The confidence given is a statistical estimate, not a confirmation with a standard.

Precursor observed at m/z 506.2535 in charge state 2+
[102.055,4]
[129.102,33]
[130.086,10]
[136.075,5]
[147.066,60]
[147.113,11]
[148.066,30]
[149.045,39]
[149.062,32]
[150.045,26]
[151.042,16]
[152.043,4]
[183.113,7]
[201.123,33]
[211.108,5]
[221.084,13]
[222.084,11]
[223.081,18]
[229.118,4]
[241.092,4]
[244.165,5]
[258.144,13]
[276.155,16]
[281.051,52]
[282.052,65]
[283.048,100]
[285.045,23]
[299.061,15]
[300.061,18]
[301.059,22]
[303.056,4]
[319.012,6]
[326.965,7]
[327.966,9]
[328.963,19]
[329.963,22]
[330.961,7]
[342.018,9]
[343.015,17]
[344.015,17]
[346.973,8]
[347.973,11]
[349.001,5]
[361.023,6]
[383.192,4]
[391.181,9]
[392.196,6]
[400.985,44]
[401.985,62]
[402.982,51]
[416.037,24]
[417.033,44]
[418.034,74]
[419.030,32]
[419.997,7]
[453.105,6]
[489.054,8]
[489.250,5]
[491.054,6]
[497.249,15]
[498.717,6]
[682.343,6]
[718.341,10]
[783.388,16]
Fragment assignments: 147.11 y1 +K, 276.16 y2 +E, 391.18 y3 +D, 682.34 y5 +YK, 783.39 y6 +T, 392.20 y6(2+), 229.12 b2 +EV, 129.10 y1-18, 130.09 y1-17, 258.14 y2-18, 383.19 y6-18(2+), 211.11 b2-18, 718.34 b6-18, 102.06 a1, 201.12 a2, 497.25 precursor-18(2+), 136.08 immonium Y
Putative IDs: {"EVTYKDEK": "more likely than not"}

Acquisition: Sample origin: Drosophila melanogaster. Experimental condition: material: cells. Proteolysis was carried out with trypsin. Mass spectrometer Q Exactive HF, fragmentation HCD.